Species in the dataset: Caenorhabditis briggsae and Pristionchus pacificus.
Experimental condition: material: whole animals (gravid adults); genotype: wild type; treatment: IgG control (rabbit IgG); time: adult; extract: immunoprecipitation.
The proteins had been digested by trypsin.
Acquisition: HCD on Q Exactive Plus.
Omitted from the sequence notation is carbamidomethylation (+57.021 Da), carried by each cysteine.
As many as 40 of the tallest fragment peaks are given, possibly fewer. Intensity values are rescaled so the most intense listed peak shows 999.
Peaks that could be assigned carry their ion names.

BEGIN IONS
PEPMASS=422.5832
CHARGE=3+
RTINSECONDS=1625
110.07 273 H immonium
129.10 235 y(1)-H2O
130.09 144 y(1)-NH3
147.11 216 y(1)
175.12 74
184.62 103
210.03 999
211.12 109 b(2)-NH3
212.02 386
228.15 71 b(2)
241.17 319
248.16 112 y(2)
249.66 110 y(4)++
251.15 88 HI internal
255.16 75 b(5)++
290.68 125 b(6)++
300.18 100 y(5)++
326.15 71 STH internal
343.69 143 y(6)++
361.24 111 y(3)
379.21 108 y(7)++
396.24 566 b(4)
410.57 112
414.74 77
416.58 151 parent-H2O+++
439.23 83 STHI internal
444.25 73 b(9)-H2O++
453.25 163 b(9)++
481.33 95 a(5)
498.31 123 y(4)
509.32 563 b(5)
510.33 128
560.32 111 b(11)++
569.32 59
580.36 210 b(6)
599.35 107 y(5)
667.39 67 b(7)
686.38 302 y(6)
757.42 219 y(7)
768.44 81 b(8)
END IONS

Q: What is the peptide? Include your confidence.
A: ARPALASTHITK, secure

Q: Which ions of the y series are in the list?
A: y1, y2, y3, y4, y5, y6 and y7.

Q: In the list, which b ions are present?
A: b2, b4, b5, b6, b7, b8, b9 and b11.